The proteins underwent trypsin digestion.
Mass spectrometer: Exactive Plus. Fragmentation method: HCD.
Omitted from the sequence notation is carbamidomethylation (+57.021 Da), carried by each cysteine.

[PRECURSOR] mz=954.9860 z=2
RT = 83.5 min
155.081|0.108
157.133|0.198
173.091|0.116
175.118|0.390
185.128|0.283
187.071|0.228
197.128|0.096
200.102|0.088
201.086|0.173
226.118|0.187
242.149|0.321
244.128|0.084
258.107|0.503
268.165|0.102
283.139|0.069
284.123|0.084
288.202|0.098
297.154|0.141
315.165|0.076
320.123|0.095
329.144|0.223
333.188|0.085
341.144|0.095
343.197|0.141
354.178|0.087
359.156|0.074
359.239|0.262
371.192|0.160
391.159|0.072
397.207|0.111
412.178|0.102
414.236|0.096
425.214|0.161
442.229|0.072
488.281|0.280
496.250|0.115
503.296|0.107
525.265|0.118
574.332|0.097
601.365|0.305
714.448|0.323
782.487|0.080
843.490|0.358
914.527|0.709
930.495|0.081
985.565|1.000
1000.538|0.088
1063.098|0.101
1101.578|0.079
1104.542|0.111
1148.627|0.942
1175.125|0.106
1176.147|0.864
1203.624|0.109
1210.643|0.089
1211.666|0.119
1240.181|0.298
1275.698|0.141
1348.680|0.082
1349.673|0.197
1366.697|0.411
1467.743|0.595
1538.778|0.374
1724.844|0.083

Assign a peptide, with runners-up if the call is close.
LAGEATW[Dioxidation]YAAEIIEALR
Confidence: probable

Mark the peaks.
y1+ at 175.118, y2+ at 288.202, y3+ at 359.239, y4+ at 488.281, y5+ at 601.365, y6+ at 714.448, y7+ at 843.490, y8+ at 914.527, y9+ at 985.565, y10+ at 1148.627, y11+ at 1366.697, y12+ at 1467.743, y13+ at 1538.778, y15+ at 1724.844, b2+ at 185.128, b3+ at 242.149, b4+ at 371.192, b5+ at 442.229, y11-H2O+ at 1348.680, y11-NH3+ at 1349.673, b6-H2O+ at 525.265, a2+ at 157.133, a4+ at 343.197, a5+ at 414.236, internal AT-H2O at 155.081, internal AT at 173.091, internal GE at 187.071, internal EA at 201.086, internal AGE at 258.107, internal TW[Dioxidation] at 320.123, internal AGEA at 329.144, internal GEAT at 359.156, internal ATW[Dioxidation] at 391.159

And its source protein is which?
Carbon monoxide dehydrogenase/acetyl-CoA synthase subunit alpha (P27988), residues 101 to 117 (not unique: other genes encoding it, 1).

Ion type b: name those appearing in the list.
b2, b3, b4 and b5.

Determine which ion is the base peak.
The peak at m/z 985.565 belongs to y9+, i.e. the last 9 residues (AAEIIEALR), charge 1+.